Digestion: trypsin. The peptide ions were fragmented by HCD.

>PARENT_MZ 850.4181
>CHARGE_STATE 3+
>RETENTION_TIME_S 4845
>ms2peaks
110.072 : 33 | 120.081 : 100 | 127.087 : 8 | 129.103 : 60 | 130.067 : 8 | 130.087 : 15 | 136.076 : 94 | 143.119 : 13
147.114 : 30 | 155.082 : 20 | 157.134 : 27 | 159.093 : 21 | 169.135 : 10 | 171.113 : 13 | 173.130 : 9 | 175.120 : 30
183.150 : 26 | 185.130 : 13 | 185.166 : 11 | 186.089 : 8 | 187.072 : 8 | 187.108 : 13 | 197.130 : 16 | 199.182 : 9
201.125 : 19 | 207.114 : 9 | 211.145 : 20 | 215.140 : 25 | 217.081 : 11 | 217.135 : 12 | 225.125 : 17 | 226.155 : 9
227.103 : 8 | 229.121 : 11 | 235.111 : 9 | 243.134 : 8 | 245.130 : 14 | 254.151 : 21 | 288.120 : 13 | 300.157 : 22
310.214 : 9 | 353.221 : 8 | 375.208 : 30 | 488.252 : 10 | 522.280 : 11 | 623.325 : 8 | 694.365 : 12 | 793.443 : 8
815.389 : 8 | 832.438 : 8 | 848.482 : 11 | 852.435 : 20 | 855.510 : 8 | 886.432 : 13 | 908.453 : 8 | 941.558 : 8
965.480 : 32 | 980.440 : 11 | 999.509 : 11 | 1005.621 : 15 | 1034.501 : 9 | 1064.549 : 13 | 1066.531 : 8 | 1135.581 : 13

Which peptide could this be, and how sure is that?
1) TDAFFETSVPGVYAVGDVATFPMK (almost certain, 99%)

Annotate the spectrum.
m/z 147.114: y1
m/z 375.208: y3
m/z 522.280: y4
m/z 623.325: y5
m/z 694.365: y6
m/z 793.443: y7
m/z 908.453: y8
m/z 965.480: y9
m/z 1064.549: y10
m/z 1135.581: y11
m/z 217.081: b2
m/z 288.120: b3
m/z 129.103: y1-18
m/z 130.087: y1-17
m/z 980.440: b9-18
m/z 254.151: int VPG
m/z 353.221: int VPGV
m/z 488.252: int PGVYA
m/z 120.081: immonium F
m/z 136.076: immonium Y

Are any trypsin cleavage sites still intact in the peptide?
Count: 0.

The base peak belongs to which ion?
m/z: 120.081 | Ion: immonium F | Description: the immonium ion of phenylalanine